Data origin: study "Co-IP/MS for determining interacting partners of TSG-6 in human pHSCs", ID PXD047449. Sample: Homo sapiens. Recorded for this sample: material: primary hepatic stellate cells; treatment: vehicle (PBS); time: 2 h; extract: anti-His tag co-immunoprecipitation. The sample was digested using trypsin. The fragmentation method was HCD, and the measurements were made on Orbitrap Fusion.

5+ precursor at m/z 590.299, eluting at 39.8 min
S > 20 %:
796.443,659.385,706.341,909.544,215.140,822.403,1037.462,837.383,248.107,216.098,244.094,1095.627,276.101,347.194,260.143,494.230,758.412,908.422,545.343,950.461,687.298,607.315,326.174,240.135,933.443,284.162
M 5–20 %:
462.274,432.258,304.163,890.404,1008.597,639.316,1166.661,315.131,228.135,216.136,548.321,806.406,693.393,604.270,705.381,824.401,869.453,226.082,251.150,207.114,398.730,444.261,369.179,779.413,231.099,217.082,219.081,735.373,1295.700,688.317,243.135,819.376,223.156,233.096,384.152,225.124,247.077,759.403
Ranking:
#1 FSKVEDMAELTC[Propionamide]LNEASVLHNLKER	confident, 99%
Formula: C126H207N35O42S2
Calculated mass: 2946.4579 Da
Matched intensity: 63%
Source protein: Myosin-9 (MYH9, P35579)
Location: 80-104
Protein's organism: Homo sapiens
Labelled peaks:
m/z 304.163: y2 +ER
m/z 432.258: y3 +K
m/z 545.343: y4 +L
m/z 659.385: y5 +N
m/z 796.443: y6 +H
m/z 398.730: y6²⁺
m/z 1008.597: y8 +VL
m/z 1095.627: y9 +S
m/z 548.321: y9²⁺
m/z 1166.661: y10 +A
m/z 1295.700: y11 +E
m/z 705.381: y12²⁺ +N
m/z 462.274: b4
m/z 706.341: b6 +ED
m/z 837.383: b7 +M
m/z 908.422: b8 +A
m/z 1037.462: b9 +E
m/z 779.413: y6-NH3
m/z 444.261: b4-H2O
m/z 819.376: b7-H2O
m/z 890.404: b8-H2O
m/z 207.114: a2
m/z 215.140: int LT
m/z 216.098: int NE-CO
m/z 216.136: int SK
m/z 219.081: int DM-CO
m/z 223.156: int LH-CO
m/z 225.124: int EL-H2O
m/z 226.082: int NE-H2O
m/z 228.135: int LN
m/z 243.135: int EL
m/z 244.094: int NE
m/z 247.077: int DM
m/z 248.107: int TC[Propionamide]-CO
m/z 251.150: int LH
m/z 276.101: int TC[Propionamide]
m/z 315.131: int NEA